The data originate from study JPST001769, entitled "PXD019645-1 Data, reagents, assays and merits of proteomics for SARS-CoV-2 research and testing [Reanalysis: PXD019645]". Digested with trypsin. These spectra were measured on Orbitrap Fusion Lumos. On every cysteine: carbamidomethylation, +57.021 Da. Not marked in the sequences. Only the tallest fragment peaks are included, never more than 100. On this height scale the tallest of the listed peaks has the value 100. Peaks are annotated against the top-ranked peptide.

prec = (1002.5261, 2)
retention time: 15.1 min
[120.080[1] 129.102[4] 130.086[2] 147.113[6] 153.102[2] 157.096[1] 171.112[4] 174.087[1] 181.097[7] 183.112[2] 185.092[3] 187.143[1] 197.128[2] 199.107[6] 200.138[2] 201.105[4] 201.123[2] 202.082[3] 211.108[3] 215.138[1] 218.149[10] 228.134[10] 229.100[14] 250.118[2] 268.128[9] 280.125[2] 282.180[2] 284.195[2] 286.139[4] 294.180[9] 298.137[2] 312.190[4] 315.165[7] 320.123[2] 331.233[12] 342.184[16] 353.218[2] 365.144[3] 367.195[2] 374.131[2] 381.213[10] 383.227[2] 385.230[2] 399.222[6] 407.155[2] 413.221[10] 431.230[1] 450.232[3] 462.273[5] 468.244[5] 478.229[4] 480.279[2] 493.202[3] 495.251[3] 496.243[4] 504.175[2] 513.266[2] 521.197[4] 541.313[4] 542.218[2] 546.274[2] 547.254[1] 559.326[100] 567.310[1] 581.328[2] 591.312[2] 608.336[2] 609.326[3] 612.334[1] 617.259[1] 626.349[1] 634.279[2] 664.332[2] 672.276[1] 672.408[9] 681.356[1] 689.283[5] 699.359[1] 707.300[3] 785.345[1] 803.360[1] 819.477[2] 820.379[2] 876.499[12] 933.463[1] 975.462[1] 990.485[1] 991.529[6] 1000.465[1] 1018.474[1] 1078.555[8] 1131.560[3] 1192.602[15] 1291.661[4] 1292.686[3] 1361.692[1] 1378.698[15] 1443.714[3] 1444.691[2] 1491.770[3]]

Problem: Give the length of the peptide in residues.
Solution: A total of 19 residues.

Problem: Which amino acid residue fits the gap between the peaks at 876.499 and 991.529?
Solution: Observed difference: 115.030. Matching residue: aspartate (D). Residue mass: 115.027.

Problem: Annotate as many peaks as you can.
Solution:
147.113 y1 +K
218.149 y2 +A
331.233 y3 +L
462.273 y4 +M
559.326 y5 +P
672.408 y6 +I
819.477 y7 +F
876.499 y8 +G
991.529 y9 +D
1078.555 y10 +S
1192.602 y11 +N
1291.661 y12 +V
1378.698 y13 +S
1491.770 y14 +L
228.134 b2 +LN
315.165 b3 +S
513.266 b5 +PT
626.349 b6 +L
129.102 y1-H2O
130.086 y1-NH3
201.123 y2-NH3
211.108 b2-NH3
298.137 b3-NH3
495.251 b5-H2O
496.243 b5-NH3
608.336 b6-H2O
609.326 b6-NH3
200.138 a2
157.096 SP-CO internal
171.112 PT-CO internal
174.087 NS-CO internal
181.097 PT-H2O internal
185.092 SP internal
187.143 TL-CO internal
197.128 TL-H2O internal
199.107 PT internal
201.105 PM-CO internal
202.082 NS internal
215.138 TL internal
229.100 PM internal
268.128 SPT-H2O internal
286.139 SPT internal
294.180 PTL-H2O internal
312.190 PTL internal
320.123 DGF internal
342.184 IPM internal
374.131 NSDG internal
399.222 SPTL internal
407.155 SDGF internal
413.221 PMLA internal
612.334 PTLSVN internal
120.080 imm(F)

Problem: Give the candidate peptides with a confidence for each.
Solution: LNSPTLSVNSDGFIPMLAK (prob. 0.99)

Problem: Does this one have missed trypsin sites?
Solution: No, none.

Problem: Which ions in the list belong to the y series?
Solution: y1, y2, y3, y4, y5, y6, y7, y8, y9, y10, y11, y12, y13 and y14.